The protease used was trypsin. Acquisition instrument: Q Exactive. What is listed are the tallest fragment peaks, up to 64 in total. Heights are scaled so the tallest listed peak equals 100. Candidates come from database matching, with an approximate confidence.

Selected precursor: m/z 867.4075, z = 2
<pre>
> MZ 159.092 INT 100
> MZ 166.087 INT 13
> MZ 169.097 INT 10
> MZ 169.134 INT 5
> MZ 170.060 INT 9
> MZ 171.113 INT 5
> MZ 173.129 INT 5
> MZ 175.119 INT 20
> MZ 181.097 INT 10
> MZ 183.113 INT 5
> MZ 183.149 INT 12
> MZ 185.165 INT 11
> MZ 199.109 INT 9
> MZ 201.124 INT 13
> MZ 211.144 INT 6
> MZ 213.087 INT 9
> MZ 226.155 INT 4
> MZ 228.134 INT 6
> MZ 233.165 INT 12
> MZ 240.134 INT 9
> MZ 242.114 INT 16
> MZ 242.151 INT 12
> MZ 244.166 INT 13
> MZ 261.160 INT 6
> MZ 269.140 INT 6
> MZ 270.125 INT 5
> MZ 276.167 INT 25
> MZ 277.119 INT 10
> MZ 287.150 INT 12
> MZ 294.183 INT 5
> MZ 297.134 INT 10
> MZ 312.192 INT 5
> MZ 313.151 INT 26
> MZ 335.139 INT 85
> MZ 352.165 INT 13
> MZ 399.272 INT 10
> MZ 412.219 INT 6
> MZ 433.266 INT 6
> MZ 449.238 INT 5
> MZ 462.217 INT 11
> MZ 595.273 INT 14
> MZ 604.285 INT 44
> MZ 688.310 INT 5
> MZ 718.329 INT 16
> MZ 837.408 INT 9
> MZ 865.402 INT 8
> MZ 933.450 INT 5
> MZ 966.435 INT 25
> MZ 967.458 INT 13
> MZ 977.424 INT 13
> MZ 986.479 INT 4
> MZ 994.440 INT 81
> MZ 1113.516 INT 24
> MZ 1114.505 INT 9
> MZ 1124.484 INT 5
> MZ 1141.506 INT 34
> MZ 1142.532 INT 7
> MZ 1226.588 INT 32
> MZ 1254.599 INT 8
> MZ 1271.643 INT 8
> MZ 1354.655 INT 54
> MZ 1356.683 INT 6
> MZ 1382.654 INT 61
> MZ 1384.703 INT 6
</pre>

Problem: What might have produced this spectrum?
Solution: GRFQDNFEFLQWF, firm

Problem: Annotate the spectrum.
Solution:
166.09: y1
352.17: y2
604.29: b5
718.33: b6
865.40: b7
994.44: b8
1141.51: b9
1254.60: b10
1382.65: b11
462.22: y3-18
1113.52: y8-17
1124.48: b9-17
837.41: a7
1354.66: a11
233.17: internal FL-28
242.15: internal LQ
261.16: internal FL
277.12: internal FE
159.09: imm. W

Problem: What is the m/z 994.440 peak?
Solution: Ion b8 is the peak at m/z 994.440: the first 8 residues (GRFQDNFE), charge 1+.

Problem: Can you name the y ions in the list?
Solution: y1 and y2.

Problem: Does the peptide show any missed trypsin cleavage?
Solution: Uncut after R2; total 1.